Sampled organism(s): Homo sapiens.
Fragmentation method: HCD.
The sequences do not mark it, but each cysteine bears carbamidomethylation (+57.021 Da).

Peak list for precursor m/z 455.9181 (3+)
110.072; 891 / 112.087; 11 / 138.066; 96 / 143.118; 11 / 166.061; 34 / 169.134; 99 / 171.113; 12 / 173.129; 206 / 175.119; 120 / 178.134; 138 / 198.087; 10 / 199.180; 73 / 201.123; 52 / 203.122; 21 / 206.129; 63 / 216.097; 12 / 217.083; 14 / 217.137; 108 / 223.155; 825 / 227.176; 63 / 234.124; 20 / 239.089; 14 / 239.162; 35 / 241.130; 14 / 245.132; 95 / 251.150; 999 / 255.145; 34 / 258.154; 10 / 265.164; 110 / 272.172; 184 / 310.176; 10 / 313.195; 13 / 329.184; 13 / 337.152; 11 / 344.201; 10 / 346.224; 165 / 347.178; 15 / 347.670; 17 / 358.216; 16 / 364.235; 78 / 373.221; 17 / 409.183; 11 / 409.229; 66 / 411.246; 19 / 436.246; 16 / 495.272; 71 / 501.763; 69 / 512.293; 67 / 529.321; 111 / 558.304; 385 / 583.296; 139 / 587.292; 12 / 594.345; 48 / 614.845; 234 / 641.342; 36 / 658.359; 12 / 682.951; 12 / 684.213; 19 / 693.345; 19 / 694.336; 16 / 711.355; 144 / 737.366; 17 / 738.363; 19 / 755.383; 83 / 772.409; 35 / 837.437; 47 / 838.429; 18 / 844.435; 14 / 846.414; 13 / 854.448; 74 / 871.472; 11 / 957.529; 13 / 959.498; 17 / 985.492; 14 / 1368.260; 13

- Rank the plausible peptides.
  HLLMVNETRPR
Confidence: almost certain, 99%

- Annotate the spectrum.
  - 110.07: imm(H)
- 112.09: imm(R-17)
- 175.12: y1
- 199.18: LL-28 internal
- 206.13: y3-17(2+)
- 217.14: LM-28 internal
- 223.16: a2
- 227.18: LL internal
- 245.13: LM internal
- 251.15: b2
- 255.15: y2-17
- 258.15: TR internal
- 265.16: y4(2+)
- 272.17: y2
- 344.20: LMV internal
- 346.22: b3-18
- 358.22: LLM internal
- 364.24: b3
- 411.25: y3-17
- 436.25: y7(2+)
- 495.27: b4
- 501.76: y8(2+)
- 512.29: y4-17
- 529.32: y4
- 558.30: y9(2+)
- 594.35: b5
- 614.85: y10(2+)
- 641.34: y5-17
- 658.36: y5
- 755.38: y6-17
- 772.41: y6
- 837.44: b7
- 854.45: y7-17
- 871.47: y7
- 985.49: y8-17

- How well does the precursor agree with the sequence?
  The calculated value is m/z 455.9188, and the resulting error is -1.6 ppm.